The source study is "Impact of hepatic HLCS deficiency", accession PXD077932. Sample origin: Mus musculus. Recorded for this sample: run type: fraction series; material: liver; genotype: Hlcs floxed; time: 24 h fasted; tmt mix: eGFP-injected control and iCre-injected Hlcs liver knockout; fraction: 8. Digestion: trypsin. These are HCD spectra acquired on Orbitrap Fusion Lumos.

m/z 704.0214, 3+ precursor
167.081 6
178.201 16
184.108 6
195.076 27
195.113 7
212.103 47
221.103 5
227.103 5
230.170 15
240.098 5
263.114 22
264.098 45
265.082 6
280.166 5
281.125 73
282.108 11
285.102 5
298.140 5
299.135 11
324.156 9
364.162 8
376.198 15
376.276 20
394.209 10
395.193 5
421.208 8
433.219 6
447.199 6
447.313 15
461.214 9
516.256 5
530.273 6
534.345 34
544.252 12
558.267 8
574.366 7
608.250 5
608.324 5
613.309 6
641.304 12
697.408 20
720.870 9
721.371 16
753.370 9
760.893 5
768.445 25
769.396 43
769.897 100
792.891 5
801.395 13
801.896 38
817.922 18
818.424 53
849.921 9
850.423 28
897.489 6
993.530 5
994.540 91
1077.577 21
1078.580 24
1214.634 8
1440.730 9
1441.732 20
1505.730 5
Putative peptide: NPSLPPPEHM(+15.99)PEAYSAK(+229.16)
Certainty: 85%
Other contenders: n/a
Molecular formula: C91[13C]4H145N22[15N]O29S | Share of listed intensity explained: 55% | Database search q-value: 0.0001 | From protein: Dihydropyrimidine dehydrogenase [NADP(+)] (Dpyd, Q8CHR6) | Position in protein: 173-189 | Taxon: Mus musculus | Precursor neutral mass: 2109.042 Da | Order taken from the database: N1-P2, P6-M10
Labelled peaks: 994.540 -> y7+, 281.125 -> b3-H2O+, 212.103 -> b2+, 769.396 -> y12-CH4SO++, 534.345 -> y3+, 195.076 -> b2-NH3+, 768.445 -> y5+, 1078.580 -> y8-CH4SO+ isotope, 1077.577 -> y8-CH4SO+, 697.408 -> y4+, 376.276 -> y1+, 817.922 -> y13-CH4SO++, 230.170 -> cleaved tag, 447.313 -> y2+, 801.395 -> y12++, 299.135 -> b3+, 282.108 -> b3-NH3+, 394.209 -> b4-H2O+, 1440.730 -> y11-CH4SO+, 849.921 -> y13++, 324.156 -> PPE internal, 461.214 -> PPEH internal, 558.267 -> PPPEH internal, 364.162 -> PEH internal, 1214.634 -> y9-CH4SO+, 421.208 -> PPPE internal, 184.108 -> a2+, 897.489 -> y6+, 608.250 -> PPEHM(+15.99) internal, 298.140 -> PEA internal, 395.193 -> b4-NH3+